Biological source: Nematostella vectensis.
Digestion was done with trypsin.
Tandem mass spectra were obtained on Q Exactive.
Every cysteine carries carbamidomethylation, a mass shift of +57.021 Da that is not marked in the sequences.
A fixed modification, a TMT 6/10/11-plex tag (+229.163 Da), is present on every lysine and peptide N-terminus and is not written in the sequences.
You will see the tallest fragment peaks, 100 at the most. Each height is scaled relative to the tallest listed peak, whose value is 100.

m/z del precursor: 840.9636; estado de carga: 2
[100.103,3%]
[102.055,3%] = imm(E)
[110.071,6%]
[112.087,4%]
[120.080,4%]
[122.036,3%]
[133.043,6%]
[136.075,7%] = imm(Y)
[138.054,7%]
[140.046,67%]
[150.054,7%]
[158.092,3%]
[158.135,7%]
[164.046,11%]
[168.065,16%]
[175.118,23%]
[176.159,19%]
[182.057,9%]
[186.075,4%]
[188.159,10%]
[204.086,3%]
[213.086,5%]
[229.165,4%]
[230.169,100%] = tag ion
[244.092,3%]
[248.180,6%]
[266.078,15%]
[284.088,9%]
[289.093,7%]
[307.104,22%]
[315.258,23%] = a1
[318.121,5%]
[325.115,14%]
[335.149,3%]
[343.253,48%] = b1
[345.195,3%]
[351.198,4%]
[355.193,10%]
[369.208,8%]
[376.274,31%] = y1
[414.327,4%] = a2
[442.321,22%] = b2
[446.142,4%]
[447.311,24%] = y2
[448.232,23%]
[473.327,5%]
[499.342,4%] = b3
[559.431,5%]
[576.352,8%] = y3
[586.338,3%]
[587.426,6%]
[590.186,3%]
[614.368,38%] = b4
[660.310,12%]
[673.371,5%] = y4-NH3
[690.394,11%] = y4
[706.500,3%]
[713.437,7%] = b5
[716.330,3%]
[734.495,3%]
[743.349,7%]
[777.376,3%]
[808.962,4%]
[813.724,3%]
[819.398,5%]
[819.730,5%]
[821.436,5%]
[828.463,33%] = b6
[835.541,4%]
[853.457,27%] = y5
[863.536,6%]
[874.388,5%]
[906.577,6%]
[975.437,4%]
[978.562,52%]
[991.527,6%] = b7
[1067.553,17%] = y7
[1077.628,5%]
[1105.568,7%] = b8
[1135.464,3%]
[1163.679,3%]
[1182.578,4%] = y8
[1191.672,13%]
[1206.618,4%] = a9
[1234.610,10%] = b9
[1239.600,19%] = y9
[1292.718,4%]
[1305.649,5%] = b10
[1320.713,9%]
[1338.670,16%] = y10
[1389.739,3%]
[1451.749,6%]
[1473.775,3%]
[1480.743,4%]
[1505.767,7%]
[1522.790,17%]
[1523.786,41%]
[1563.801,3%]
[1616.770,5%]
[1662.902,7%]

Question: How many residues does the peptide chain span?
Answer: 11 residues.

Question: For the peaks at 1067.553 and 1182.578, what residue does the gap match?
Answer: For a gap of 115.025, the match is aspartate (D), with residue mass 115.027.

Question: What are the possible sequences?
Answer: LVGDVDYNEAK
Confidence in the match: very strong, 99%